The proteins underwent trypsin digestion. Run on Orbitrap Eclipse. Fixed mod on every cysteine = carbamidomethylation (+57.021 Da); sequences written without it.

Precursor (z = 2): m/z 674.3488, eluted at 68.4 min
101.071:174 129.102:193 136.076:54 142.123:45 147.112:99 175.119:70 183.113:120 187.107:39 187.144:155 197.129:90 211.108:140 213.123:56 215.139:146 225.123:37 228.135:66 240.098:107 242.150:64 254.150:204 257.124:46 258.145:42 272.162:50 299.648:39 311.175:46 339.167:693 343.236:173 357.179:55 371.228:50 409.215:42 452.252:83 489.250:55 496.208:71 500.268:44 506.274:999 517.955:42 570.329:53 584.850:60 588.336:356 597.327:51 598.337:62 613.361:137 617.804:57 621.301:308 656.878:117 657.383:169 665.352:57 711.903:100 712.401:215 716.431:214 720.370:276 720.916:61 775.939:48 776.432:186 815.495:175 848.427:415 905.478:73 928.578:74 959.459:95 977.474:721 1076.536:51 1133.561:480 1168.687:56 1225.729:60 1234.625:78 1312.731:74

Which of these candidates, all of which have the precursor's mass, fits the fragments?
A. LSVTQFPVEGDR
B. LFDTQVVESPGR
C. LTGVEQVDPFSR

C fits best. Totals of matched b and y ions: 3 for A, 3 for B and 15 for C.

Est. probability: 0.99
Peaks accounted for: y1 175.119, y3 409.215, y4 506.274, y5 621.301, y6 720.370, y7 848.427, y8 977.474, y9 1076.536, y10 1133.561, y11 1234.625, y11²⁺ 617.804, b2 215.139, b3 272.162, b4 371.228, b5 500.268, y4-NH3 489.250, y8-H2O 959.459, b2-H2O 197.129, b3-H2O 254.150, a2 187.144, a4 343.236, prec-H2O²⁺ 665.352, int. QV 228.135, int. TGV 258.145, int. VEQ-H2O 339.167, int. VEQ 357.179, immonium Q 101.071